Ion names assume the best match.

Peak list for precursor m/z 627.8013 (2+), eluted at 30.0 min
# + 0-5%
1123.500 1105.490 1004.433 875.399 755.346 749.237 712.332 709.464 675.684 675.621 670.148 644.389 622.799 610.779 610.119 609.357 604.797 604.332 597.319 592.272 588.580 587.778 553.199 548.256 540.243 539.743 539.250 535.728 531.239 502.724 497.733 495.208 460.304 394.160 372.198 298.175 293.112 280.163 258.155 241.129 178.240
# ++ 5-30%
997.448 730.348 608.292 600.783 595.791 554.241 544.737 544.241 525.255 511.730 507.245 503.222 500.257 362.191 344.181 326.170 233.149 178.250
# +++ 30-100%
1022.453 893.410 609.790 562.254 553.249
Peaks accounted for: 233.149 y2 +TL, 362.191 y3 +E, 525.255 y4 +Y, 755.346 y6 +ET, 997.448 y8 +NQ, 258.155 b2 +TR, 372.198 b3 +N, 500.257 b4 +Q, 730.348 b6 +ET, 893.410 b7 +Y, 1022.453 b8 +E, 511.730 b8^2, 1123.500 b9 +T, 562.254 b9^2, 344.181 y3-H2O, 507.245 y4-H2O, 608.292 y5-H2O, 241.129 b2-NH3, 712.332 b6-H2O, 875.399 b7-H2O, 1004.433 b8-H2O, 502.724 b8-H2O^2, 503.222 b8-NH3^2, 1105.490 b9-H2O, 553.249 b9-H2O^2, 293.112 int(YE), 394.160 int(ETY), 495.208 int(TYET)
Putative peptide: TRNQETYETL (prob. 99%)
Calculated monoisotopic mass: 1253.5888 Da
Precursor error: -0.6 ppm
Bonds covered: 7 of 9
Protein's organism: Homo sapiens
Observed mass: 1253.588 Da
Order not shown by the fragments: T1-R2, E5-T6

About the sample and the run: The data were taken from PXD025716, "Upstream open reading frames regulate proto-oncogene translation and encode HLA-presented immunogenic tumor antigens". Source species: Homo sapiens. Conditions of this sample: material: CD34-enriched hematopoietic progenitor cells from mobilized blood; clinical group: benign (no hematological malignancy); extract: HLA class I peptides (W6/32 immunoaffinity); method: nano-LC-MS/MS, Orbitrap Fusion Lumos, CID, positive. Take into account that no protease digestion was applied to these peptides. The spectra were recorded with CID fragmentation.